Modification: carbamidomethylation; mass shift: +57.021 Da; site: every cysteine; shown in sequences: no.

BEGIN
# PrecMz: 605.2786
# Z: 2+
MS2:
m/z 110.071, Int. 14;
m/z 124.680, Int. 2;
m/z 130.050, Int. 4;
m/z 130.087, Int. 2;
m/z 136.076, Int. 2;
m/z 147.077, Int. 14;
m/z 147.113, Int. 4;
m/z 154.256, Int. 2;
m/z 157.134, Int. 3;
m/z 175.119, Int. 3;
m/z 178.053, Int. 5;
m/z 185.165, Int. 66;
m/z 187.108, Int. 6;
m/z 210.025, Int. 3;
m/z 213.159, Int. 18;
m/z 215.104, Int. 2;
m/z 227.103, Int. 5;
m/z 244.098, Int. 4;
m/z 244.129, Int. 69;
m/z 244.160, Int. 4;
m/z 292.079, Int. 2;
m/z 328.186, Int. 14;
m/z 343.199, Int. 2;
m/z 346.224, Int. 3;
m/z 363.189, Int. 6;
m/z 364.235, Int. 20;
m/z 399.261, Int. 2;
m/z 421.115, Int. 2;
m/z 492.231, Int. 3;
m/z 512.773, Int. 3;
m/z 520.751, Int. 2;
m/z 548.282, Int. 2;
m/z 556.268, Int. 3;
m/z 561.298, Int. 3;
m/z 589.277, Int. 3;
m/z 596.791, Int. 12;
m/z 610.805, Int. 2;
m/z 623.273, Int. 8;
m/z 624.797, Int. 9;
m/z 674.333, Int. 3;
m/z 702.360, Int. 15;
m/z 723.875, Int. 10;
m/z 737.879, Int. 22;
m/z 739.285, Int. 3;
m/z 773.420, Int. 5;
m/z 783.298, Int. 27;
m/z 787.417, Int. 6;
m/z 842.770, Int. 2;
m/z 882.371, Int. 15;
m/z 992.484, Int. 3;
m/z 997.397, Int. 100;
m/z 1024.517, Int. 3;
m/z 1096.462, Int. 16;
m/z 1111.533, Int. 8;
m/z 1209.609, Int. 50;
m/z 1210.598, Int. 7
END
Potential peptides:
1. IVDVCMESEK - 99%
Modified residues: only the fixed ones
Explained intensity: 46%
Bonds covered: 8 of 9
Protein: Probable ATP-dependent RNA helicase DDX17 (DDX17, Q92841)
Species: Homo sapiens
Observed mass: 1208.543 Da
Peptide ends: one end was not made by the enzyme
Residues whose order the peaks leave open: S8-E9
Assignments: 997.397 y8 | 185.165 a2 | 783.298 y6 | 213.159 b2 | 1096.462 y9 | 882.371 y7 | 328.186 b3 | 623.273 y5 | 363.189 y3 | 187.108 internal VD-28 | 147.113 y1 | 492.231 y4 | 292.079 internal CM | 215.104 internal VD | 130.087 y1-17

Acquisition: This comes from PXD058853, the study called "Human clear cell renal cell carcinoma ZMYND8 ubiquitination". Sample source (organism): Homo sapiens. Recorded for this sample: strain: HEK293T; material: cell lysate immunoprecipitate; genotype: overexpression of tagged ZMYND8, ubiquitin and SPOP. The proteins were cleaved with trypsin. These spectra were measured on LTQ Orbitrap Elite. These are deconvoluted peaks, so an ion of higher charge, the precursor included, can appear at its 1+ m/z.